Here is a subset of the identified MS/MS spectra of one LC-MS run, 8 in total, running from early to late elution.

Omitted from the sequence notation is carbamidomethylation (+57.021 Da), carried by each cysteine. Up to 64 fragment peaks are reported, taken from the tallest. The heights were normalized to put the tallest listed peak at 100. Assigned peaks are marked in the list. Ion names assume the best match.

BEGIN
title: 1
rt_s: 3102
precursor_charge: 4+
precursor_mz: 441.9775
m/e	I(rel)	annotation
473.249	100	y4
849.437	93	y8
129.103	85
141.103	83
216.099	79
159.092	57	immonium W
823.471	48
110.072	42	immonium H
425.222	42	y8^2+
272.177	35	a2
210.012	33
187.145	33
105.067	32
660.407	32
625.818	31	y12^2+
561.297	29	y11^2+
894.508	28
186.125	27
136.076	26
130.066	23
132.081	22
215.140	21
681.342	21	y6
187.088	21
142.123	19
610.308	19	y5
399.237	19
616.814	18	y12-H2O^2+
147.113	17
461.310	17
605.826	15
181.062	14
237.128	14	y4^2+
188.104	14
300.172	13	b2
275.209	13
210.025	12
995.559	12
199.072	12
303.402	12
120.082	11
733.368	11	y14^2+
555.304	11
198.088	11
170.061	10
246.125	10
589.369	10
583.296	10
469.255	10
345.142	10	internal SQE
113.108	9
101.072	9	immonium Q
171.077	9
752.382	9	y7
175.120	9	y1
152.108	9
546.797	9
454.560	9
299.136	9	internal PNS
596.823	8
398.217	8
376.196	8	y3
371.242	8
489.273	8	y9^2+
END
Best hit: LWSQESGKPAAHPNSR (0.99)
Mods: none
Precursor error: +6.0 ppm

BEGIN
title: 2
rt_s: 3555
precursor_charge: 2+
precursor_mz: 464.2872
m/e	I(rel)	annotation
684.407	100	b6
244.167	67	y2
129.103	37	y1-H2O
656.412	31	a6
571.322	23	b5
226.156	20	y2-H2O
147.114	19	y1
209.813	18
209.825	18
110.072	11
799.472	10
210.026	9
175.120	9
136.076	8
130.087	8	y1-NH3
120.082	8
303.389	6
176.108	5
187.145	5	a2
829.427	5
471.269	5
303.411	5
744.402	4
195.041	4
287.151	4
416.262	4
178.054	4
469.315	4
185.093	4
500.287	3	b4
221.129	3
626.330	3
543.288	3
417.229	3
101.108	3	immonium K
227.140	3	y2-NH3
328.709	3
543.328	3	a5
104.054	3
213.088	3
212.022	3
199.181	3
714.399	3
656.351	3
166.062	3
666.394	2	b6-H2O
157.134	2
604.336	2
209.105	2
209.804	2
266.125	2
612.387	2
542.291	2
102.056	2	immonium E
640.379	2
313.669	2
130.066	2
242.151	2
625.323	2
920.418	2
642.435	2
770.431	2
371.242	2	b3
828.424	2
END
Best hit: TLREALPK (0.99)
Mods: none
Precursor error: +5.3 ppm
Species: Drosophila melanogaster

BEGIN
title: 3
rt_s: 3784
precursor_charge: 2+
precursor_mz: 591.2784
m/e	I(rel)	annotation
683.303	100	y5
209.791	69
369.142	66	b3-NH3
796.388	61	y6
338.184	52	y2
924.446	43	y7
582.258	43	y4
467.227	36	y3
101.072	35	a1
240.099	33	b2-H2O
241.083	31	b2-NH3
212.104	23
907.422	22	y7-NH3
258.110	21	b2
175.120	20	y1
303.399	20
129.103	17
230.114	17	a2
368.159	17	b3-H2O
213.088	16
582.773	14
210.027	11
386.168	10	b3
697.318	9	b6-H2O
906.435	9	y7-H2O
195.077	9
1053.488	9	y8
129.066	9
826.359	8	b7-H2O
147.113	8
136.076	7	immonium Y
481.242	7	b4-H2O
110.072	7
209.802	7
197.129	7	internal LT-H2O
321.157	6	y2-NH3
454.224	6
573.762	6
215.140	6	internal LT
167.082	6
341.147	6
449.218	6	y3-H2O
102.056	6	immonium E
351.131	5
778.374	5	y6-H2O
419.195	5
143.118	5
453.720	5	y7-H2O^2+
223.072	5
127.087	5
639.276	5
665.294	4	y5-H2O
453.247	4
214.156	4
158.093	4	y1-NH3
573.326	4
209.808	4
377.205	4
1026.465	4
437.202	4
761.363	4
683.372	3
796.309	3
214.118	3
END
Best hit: QEQLTDEYR (0.99)
Mods: none
Precursor error: +5.3 ppm
Species: Drosophila melanogaster

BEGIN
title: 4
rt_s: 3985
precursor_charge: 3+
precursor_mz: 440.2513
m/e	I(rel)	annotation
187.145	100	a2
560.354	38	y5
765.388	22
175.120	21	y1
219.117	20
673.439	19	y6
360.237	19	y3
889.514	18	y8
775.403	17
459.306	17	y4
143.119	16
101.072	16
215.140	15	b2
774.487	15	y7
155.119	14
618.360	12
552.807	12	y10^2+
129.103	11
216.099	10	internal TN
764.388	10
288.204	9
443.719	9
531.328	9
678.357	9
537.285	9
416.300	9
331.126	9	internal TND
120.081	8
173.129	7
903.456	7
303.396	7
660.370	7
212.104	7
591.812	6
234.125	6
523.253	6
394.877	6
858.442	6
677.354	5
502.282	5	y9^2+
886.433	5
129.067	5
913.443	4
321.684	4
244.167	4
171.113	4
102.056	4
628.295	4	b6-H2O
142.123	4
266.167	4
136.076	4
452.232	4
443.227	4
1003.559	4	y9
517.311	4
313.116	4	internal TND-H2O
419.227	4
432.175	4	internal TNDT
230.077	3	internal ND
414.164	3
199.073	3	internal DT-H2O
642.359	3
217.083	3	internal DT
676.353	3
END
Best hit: TLTNDTLTVGKR (0.99)
Mods: none
Precursor error: +5.2 ppm
Species: Drosophila melanogaster
Another precursor seems to contribute: M[Oxidation]VGLQDEDKIR/3 at m/z 440.56, with y2 at 288.20 | y3 at 416.30 | y4 at 531.33 | y5 at 660.37 | y6 at 775.40 | y7 at 903.46

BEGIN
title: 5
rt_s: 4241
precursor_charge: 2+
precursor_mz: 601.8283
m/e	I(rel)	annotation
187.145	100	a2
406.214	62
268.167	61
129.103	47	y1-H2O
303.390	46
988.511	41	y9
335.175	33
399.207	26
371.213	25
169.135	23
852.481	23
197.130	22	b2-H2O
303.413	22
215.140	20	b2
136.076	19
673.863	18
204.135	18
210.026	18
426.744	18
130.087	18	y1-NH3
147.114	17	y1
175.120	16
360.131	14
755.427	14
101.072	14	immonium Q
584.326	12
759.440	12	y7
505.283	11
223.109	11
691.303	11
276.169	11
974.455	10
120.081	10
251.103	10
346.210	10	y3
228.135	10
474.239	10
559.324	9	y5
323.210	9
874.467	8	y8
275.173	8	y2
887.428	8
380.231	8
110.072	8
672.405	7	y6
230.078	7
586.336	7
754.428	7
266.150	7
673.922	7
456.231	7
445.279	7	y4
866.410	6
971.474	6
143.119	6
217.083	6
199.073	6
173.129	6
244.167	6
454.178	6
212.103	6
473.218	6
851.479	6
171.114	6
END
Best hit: TLNDSLNVAQK (0.99)
Mods: none
Precursor error: +9.8 ppm
Species: Drosophila melanogaster

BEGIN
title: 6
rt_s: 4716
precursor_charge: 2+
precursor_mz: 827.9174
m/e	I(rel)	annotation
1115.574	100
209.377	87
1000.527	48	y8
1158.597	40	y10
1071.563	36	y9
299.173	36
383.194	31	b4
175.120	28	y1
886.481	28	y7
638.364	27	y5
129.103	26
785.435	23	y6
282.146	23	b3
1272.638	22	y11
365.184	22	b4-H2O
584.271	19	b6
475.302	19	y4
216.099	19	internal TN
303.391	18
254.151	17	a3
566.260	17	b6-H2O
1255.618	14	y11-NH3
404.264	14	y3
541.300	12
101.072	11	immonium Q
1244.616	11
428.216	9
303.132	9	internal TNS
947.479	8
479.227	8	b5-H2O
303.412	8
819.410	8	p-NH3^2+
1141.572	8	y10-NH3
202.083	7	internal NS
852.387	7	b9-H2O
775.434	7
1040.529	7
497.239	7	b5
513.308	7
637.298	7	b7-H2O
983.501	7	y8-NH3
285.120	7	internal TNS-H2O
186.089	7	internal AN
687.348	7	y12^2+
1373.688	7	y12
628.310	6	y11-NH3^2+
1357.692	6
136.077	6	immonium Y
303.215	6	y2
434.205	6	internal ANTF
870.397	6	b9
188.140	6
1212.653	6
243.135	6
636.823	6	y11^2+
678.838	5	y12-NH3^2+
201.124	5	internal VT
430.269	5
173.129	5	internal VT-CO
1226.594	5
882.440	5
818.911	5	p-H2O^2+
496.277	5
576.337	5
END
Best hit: [Gln->pyro-Glu]-QAVTNSANTFYATKR (0.99)
Mods: cyclisation to pyroglutamate on the N-terminus
Precursor error: +5.5 ppm
Species: Drosophila melanogaster
Another precursor seems to contribute: LGQLEPAGDAGAAGTISK/2 at m/z 828.44, with b3 at 299.17 | b5 at 541.30 | y6 at 576.34 | y9 at 775.43 | y11 at 947.48 | y13 at 1115.57 | y14 at 1244.62

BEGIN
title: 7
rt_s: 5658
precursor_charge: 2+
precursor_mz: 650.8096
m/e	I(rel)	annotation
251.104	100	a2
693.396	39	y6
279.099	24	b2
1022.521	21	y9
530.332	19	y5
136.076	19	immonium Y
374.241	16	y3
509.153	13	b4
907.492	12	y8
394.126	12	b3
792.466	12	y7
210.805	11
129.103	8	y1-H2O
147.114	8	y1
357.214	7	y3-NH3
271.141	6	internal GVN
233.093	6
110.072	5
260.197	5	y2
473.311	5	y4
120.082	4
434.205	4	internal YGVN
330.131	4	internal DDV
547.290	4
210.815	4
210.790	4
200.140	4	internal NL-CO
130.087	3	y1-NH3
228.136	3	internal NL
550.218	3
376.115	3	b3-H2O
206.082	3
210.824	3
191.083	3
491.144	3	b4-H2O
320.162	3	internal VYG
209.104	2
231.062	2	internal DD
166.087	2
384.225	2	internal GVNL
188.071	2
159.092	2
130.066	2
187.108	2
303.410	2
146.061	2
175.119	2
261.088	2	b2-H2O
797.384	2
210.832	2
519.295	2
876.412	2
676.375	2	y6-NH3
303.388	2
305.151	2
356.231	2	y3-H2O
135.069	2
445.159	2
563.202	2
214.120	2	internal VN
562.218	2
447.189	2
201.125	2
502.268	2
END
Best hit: DYDDVYGVNLK (0.99)
Mods: none
Precursor error: +4.9 ppm

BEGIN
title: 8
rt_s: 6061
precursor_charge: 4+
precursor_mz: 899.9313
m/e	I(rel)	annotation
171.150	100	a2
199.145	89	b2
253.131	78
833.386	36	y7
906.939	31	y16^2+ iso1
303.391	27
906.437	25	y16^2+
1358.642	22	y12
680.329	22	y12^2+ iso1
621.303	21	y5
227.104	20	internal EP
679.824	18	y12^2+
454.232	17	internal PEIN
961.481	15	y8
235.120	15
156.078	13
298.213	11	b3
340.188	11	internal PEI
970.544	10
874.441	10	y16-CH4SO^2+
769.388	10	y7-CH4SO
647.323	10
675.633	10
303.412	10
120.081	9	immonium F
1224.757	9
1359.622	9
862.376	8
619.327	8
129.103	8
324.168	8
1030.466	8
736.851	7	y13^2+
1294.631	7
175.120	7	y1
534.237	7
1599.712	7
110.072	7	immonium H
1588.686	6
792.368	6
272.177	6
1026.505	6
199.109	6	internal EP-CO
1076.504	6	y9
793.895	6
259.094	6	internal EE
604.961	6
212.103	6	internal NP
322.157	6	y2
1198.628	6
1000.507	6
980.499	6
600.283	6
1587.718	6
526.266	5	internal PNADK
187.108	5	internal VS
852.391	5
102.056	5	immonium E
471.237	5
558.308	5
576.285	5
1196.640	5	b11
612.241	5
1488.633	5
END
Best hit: VVVSFNVNHTVDSEEEPEINPNADKPDLGEM[Oxidation]R (0.90)
Mods: oxidation on M31
Precursor error: +6.2 ppm

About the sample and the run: Sampled organism(s): Drosophila melanogaster. Proteolytic enzyme: trypsin. Fragmentation used: HCD.